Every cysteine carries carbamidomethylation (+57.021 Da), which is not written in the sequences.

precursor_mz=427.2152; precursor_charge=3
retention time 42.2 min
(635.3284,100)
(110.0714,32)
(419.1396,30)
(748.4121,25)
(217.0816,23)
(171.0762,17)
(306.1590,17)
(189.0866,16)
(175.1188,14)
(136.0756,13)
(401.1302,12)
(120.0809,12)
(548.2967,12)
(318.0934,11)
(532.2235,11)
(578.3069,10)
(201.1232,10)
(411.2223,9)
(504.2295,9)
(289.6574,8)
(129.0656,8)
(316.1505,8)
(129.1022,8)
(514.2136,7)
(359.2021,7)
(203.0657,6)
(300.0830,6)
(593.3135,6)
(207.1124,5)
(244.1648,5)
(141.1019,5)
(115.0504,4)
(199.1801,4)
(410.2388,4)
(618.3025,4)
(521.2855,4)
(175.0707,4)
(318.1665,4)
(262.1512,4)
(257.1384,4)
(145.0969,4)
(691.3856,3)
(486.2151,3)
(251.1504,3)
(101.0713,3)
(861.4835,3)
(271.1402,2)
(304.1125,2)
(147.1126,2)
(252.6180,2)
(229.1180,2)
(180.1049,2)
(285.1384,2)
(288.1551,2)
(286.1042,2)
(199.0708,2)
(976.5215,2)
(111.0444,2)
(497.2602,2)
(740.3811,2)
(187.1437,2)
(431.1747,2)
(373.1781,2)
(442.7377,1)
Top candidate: TDSDIISK[GG]MR
Confidence: 99%
Modified residues: a diglycine remnant of ubiquitin on K8; Formula: C51H90N16O20S; Theoretical neutral mass: 1278.6238 Da; Precursor error: -0.0 ppm; Bond coverage: 8 of 9; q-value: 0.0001; Source protein: U2 small nuclear ribonucleoprotein B'' (Snrpb2, Q9CQI7); Residues: 86-95; Taxon: Mus musculus; Measured neutral mass: 1278.624 Da
Peak annotations: 175.1188 = y1 | 306.1590 = y2 | 548.2967 = y3 | 635.3284 = y4 | 318.1665 = y4 2+ | 748.4121 = y5 | 976.5215 = y7 | 217.0816 = b2 | 304.1125 = b3 | 419.1396 = b4 | 532.2235 = b5 | 618.3025 = y4-NH3 | 199.0708 = b2-H2O | 286.1042 = b3-H2O | 401.1302 = b4-H2O | 514.2136 = b5-H2O | 189.0866 = a2 | 504.2295 = a5 | 175.0707 = int DS-CO | 201.1232 = int IS | 203.0657 = int DS | 229.1180 = int DI | 300.0830 = int DSD-H2O | 316.1505 = int SDI | 318.0934 = int DSD | 431.1747 = int DSDI

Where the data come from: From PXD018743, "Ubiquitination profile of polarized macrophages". The sample was sourced from Mus musculus. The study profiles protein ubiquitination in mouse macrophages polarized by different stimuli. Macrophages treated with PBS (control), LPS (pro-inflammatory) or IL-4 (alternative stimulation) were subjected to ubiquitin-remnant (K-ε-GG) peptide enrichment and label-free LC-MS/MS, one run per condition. Urea lysis, DTT reduction, iodoacetamide alkylation, trypsin digestion, C18 desalting, K-ε-GG antibody enrichment (PTMScan); nanoLC on 30 cm C18 column, Q Exactive Plus data-dependent top 10, positive mode. Sample conditions: material: macrophages; treatment: lipopolysaccharide; extract: K-ε-GG ubiquitin remnant peptide enrichment. Digestion was done with trypsin. How were the ions fragmented? By HCD.